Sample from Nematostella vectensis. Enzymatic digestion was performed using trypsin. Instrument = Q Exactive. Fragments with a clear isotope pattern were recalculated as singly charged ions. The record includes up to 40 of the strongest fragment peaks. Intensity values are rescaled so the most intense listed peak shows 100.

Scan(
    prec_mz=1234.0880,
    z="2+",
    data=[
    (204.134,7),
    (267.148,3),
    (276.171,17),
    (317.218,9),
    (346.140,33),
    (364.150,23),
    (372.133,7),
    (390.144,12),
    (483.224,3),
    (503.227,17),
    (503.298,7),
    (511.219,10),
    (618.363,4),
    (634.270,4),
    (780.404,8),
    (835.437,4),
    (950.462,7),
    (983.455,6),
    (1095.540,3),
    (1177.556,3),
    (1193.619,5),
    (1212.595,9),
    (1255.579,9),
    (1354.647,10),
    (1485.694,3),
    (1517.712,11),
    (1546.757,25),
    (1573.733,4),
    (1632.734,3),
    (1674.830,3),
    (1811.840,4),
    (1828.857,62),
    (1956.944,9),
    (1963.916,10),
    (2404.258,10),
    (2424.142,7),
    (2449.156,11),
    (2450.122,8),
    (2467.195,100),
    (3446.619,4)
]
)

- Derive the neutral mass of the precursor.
  Using (m/z − 1.00728) × 2, the mass is 2466.161 Da.

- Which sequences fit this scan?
  DTFFKPVDYVC(+57.02)ISDNYWLGK
Certainty: 99%

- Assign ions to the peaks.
  204.134 y2; 317.218 y3; 503.298 y4; 780.404 y6; 1095.540 y9; 1255.579 y10; 1354.647 y11; 1517.712 y12; 1632.734 y13; 1828.857 y15; 1956.944 y16; 364.150 b3; 511.219 b4; 835.437 b7; 950.462 b8; 1212.595 b10; 1811.840 y15-NH3; 346.140 b3-H2O; 483.224 a4; 276.171 internal FK